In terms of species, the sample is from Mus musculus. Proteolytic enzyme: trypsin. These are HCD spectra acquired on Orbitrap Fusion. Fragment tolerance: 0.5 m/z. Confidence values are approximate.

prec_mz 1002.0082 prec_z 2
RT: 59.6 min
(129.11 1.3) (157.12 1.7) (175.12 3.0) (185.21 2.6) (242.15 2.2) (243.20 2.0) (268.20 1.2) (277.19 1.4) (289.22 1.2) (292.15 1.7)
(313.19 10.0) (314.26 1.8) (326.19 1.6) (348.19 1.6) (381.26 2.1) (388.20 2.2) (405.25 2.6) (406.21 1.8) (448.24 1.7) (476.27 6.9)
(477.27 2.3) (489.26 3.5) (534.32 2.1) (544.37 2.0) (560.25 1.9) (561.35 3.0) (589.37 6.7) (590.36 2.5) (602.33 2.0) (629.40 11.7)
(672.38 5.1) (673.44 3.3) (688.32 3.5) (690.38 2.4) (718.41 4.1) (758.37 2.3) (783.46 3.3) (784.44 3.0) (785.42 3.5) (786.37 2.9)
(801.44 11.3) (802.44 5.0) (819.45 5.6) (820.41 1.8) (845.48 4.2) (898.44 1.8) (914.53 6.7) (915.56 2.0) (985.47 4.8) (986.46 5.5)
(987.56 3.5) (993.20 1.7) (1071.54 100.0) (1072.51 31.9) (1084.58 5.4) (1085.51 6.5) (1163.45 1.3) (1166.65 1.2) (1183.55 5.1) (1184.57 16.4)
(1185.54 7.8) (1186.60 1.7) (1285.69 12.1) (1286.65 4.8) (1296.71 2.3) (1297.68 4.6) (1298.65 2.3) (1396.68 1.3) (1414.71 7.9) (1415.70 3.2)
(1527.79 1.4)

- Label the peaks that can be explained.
  175.12	y1+ +R
289.22	y2+ +N
388.20	y3+ +V
629.40	y6+ +PSG
758.37	y7+ +E
845.48	y8+ +S
1071.54	y10+ +PE
1184.57	y11+ +I
1285.69	y12+ +T
1414.71	y13+ +E
185.21	b2+ +AL
313.19	b3+ +Q
476.27	b4+ +Y
589.37	b5+ +L
718.41	b6+ +E
819.45	b7+ +T
1166.65	y11-H2O+
1396.68	y13-H2O+
801.44	b7-H2O+
914.53	b8-H2O+
561.35	a5+
690.38	a6+
477.27	b4+ M+1
590.36	b5+ M+1
820.41	b7+ M+1
1072.51	y10+ M+1
1185.54	y11+ M+1
1286.65	y12+ M+1
1415.70	y13+ M+1

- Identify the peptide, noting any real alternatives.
  ALQYLETIPESEPSGVNR
Estimated probability: 99%

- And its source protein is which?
  DENN domain-containing protein 2C (Dennd2c, Q6P9P8), residues 882 to 899.

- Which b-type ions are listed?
  b2, b3, b4, b5, b6 and b7.

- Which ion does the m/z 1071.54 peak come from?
  Ion y10+ is the peak at m/z 1071.54: the last 10 residues (PESEPSGVNR), charge 1+.